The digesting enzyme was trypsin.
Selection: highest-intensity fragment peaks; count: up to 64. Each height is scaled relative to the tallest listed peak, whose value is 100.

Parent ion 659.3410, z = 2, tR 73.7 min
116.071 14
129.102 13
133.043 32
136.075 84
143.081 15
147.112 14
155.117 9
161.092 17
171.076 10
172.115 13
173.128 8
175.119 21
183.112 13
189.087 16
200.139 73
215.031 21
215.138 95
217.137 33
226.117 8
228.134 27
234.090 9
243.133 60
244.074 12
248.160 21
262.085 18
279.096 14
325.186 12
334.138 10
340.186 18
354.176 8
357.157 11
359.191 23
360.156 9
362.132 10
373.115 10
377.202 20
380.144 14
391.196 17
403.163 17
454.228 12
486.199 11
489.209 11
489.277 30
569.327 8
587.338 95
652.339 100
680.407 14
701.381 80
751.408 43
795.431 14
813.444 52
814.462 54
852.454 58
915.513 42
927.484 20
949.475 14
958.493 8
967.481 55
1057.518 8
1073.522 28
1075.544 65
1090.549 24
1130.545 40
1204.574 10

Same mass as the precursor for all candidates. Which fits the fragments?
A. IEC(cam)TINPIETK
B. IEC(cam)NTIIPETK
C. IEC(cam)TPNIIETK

Candidate A.

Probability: 99%
Annotation:
| m/z | ion |
|---|---|
| 147.112 | y1 |
| 248.160 | y2 |
| 377.202 | y3 |
| 587.338 | y5 |
| 701.381 | y6 |
| 814.462 | y7 |
| 915.513 | y8 |
| 1075.544 | y9 |
| 1204.574 | y10 |
| 243.133 | b2 |
| 403.163 | b3 |
| 129.102 | y1-18 |
| 359.191 | y3-18 |
| 569.327 | y5-18 |
| 486.199 | b4-18 |
| 215.138 | a2 |
| 325.186 | int INP |
| 340.186 | int PIE |
| 454.228 | int NPIE |
| 489.209 | int C(cam)TIN |
| 133.043 | imm C(cam) |